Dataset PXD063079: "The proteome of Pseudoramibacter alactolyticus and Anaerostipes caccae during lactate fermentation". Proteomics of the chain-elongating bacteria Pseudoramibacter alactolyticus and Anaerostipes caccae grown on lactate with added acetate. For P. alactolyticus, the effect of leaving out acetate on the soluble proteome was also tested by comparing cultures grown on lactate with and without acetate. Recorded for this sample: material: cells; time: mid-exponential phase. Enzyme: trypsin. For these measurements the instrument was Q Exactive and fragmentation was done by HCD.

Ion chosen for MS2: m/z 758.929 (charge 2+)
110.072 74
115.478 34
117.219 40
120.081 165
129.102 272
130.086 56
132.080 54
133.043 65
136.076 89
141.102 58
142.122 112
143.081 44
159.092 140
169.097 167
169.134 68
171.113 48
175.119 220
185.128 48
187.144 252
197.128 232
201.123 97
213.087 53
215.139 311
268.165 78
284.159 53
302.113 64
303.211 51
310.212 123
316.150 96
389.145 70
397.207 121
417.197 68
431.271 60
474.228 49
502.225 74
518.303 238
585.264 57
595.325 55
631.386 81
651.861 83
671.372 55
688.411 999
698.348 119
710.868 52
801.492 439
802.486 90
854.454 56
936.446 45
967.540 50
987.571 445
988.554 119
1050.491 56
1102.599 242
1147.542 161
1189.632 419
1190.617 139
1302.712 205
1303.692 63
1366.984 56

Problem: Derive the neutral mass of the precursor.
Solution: The m/z less the proton mass (1.00728), all multiplied by 2, is 1515.843 Da.

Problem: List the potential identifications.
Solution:
1. LTLSDWIGISQKR | firm, 99%

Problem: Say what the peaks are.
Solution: 175.119 y1, 303.211 y2, 431.271 y3, 518.303 y4, 631.386 y5, 688.411 y6, 801.492 y7, 987.571 y8, 1102.599 y9, 1189.632 y10, 1302.712 y11, 651.861 y11^2, 215.139 b2, 197.128 b2-H2O, 310.212 b3-H2O, 698.348 b6-H2O, 187.144 a2, 171.113 int IG, 201.123 int LS, 302.113 int DW, 316.150 int LSD, 389.145 int SDW, 417.197 int TLSD, 502.225 int LSDW, 159.092 imm. W

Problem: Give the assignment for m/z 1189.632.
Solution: The peak at m/z 1189.632 comes from y10, that is, the last 10 residues (SDWIGISQKR), charge 1+.

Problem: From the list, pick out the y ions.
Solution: y1, y2, y3, y4, y5, y6, y7, y8, y9, y10 and y11.

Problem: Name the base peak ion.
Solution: The ion y6 gives the peak at m/z 688.411; it corresponds to the last 6 residues (GISQKR), charge 1+.